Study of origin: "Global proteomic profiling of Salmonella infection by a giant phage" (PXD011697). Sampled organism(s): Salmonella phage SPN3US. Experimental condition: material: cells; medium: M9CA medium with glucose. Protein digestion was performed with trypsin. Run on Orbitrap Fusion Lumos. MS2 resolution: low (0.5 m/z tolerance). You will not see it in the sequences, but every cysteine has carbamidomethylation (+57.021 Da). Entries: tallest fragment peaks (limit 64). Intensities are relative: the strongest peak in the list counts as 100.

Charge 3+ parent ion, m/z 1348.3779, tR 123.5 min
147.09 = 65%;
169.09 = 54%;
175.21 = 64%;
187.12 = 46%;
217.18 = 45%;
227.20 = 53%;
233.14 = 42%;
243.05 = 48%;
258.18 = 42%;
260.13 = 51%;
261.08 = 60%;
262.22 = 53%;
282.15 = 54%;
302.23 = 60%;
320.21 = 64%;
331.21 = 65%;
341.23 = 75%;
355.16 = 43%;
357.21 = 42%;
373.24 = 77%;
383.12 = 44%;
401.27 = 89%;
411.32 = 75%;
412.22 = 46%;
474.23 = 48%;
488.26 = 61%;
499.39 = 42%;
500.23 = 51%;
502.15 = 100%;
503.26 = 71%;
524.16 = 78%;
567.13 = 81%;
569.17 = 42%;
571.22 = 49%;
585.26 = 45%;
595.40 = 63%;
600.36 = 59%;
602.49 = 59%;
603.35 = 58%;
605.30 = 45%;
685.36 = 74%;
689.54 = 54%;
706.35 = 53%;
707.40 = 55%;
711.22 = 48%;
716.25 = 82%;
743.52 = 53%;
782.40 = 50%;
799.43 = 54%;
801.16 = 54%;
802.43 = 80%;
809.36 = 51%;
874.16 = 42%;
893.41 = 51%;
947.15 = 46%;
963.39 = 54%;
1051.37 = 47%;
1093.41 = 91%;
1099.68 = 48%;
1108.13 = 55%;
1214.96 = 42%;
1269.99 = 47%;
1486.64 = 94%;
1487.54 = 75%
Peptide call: SMTVTTMGQRPTKPLPFQVN[Deamidated]VIEPAILEAGEVFEAIK (20%); or SMTVTTMGQRPTKPLPFQ[Deamidated]VNVIEPAILEAGEVFEAIK (10%)
Precursor neutral mass: 4042.112 Da
Matched peaks (best match): y1 147.09, y2 260.13, b3 320.21, y3 331.21, y6 706.35, b8 809.36, y9 963.39, b19(2+) or b29(3+) 1051.37, b10 1093.41, b22(2+) 1214.96, y14 1486.64, y14 13C 1487.54